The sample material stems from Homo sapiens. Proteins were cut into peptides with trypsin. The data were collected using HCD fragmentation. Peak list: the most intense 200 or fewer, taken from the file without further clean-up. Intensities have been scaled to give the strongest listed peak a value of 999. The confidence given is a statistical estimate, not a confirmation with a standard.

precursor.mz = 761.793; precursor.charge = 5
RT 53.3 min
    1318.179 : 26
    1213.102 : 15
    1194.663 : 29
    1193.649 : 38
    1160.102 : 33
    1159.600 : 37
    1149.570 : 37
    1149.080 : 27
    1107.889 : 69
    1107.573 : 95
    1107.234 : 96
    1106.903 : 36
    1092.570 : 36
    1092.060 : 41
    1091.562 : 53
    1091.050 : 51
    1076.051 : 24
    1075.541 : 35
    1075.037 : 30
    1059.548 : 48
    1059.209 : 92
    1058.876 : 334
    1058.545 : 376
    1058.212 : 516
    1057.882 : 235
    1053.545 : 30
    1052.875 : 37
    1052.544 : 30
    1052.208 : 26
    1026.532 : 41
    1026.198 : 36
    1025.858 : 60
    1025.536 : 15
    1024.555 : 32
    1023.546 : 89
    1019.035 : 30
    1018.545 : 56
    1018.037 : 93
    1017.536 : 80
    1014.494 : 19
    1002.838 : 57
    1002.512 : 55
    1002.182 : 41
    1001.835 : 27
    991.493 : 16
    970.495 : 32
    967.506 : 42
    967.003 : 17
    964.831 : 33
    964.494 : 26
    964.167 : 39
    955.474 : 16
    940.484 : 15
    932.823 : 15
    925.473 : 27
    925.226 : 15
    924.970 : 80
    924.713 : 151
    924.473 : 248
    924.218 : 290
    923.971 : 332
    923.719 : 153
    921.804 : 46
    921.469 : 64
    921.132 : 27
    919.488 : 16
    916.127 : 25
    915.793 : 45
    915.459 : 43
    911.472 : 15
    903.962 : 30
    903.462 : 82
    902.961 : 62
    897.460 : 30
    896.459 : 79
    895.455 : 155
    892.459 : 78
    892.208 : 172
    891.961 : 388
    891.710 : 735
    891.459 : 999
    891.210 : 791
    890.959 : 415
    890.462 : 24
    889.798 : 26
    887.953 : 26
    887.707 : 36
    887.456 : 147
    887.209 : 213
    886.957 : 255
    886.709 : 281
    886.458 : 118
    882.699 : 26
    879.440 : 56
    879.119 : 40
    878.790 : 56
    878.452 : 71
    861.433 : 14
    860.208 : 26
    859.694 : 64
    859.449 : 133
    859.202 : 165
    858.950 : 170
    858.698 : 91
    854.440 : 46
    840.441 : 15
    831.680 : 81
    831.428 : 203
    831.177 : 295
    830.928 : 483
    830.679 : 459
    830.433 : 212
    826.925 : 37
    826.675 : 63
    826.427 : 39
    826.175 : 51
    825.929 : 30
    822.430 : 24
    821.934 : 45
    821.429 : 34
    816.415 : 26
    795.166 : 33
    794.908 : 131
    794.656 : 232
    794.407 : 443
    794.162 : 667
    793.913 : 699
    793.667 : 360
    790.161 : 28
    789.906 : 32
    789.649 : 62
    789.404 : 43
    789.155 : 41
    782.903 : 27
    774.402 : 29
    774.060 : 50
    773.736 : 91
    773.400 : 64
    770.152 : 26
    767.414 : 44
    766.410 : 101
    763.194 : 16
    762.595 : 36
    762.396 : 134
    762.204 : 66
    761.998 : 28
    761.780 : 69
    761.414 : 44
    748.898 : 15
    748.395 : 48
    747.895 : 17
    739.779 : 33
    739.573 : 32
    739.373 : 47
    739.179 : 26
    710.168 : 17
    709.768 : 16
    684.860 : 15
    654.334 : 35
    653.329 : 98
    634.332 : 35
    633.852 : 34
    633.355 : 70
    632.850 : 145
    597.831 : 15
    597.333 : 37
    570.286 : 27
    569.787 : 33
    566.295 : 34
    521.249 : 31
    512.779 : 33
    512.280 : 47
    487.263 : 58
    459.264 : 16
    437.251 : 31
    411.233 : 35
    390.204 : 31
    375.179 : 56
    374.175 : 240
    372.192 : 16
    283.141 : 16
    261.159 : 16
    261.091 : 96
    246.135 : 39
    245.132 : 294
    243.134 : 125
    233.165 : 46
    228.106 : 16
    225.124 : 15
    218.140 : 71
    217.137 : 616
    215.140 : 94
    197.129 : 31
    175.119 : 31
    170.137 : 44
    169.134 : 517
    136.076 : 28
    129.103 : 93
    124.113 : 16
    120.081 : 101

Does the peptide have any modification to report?
The answer is no.

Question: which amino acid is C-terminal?
R (arginine).

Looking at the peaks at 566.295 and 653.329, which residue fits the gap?
Spacing 87.034 -> serine (S), residue mass 87.032.

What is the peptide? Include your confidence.
LMELFPANKQSVEHFTKYFTEAGLKELSEYVR (0.99)

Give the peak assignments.
175.119 -> y1 | 437.251 -> y3 | 566.295 -> y4 | 653.329 -> y5 | 766.410 -> y6 | 895.455 -> y7 | 1023.546 -> y8 | 512.280 -> y8++ | 1193.649 -> y10 | 597.333 -> y10++ | 632.850 -> y11++ | 747.895 -> y13++ | 821.429 -> y14++ | 902.961 -> y15++ | 967.003 -> y16++ | 1017.536 -> y17++ | 1159.600 -> y19++ | 773.400 -> y19+++ | 816.415 -> y20+++ | 878.452 -> y22+++ | 921.132 -> y23+++ | 1001.835 -> y25+++ | 1025.536 -> y26+++ | 1057.882 -> y27+++ | 1106.903 -> y28+++ | 739.179 -> y31^5 | 245.132 -> b2 | 374.175 -> b3 | 487.263 -> b4 | 634.332 -> b5 | 886.458 -> b15++ | 748.395 -> y6-H2O | 739.373 -> y13-NH3++ | 217.137 -> a2 | 459.264 -> a4 | 283.141 -> int(PAN) | 372.192 -> int(ELF-H2O) | 390.204 -> int(ELF) | 411.233 -> int(PANK) | 120.081 -> immonium F | 136.076 -> immonium Y | 218.140 -> a2 iso1 | 246.135 -> b2 iso1 | 375.179 -> b3 iso1 | 512.779 -> y8++ iso1 | 597.831 -> y10++ iso1 | 633.355 -> y11++ iso1 | 633.852 -> y11++ iso2 | 654.334 -> y5 iso1 | 767.414 -> y6 iso1 | 773.736 -> y19+++ iso1 | 821.934 -> y14++ iso1 | 822.430 -> y14++ iso2 | 878.790 -> y22+++ iso1 | 879.119 -> y22+++ iso2 | 896.459 -> y7 iso1 | 897.460 -> y7 iso2 | 903.462 -> y15++ iso1 | 903.962 -> y15++ iso2 | 921.469 -> y23+++ iso1 | 921.804 -> y23+++ iso2 | 1018.037 -> y17++ iso1 | 1018.545 -> y17++ iso2 | 1024.555 -> y8 iso1 | 1058.212 -> y27+++ iso1 | 1058.545 -> y27+++ iso2 | 1058.876 -> y27+++ iso3 | 1107.234 -> y28+++ iso1 | 1107.573 -> y28+++ iso2 | 1160.102 -> y19++ iso1